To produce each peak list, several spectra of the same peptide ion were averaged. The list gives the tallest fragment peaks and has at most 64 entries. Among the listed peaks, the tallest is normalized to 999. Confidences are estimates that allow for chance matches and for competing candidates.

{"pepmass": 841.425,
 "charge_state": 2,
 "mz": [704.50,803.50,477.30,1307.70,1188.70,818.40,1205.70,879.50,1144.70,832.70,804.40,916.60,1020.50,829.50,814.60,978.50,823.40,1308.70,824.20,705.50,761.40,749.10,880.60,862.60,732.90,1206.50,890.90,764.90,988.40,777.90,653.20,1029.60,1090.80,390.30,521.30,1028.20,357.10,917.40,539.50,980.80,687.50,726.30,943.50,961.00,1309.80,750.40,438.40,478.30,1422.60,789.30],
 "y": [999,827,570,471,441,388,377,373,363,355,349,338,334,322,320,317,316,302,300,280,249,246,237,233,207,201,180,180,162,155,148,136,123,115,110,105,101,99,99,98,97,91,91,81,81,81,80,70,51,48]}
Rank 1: NPYYDLIVNISENK (confident)
Bonds covered: 8 of 13
Marked peaks: 357.10 (b3-H2O) | 390.30 (y3) | 477.30 (y4) | 478.30 (y4 M+1) | 521.30 (b4-NH3) | 653.20 (b5) | 704.50 (y6) | 705.50 (y6 M+1) | 803.50 (y7) | 804.40 (y7 M+1) | 832.70 (p-H2O++) | 879.50 (b7) | 880.60 (b7 M+1) | 916.60 (y8) | 917.40 (y8 M+1) | 978.50 (b8) | 1029.60 (y9) | 1144.70 (y10) | 1188.70 (b10-NH3) | 1205.70 (b10) | 1206.50 (b10 M+1) | 1307.70 (y11) | 1308.70 (y11 M+1)

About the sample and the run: Taxon: Schizosaccharomyces pombe. Peptides were fragmented with CID. Low-resolution MS/MS; allow 0.5 m/z on fragment masses.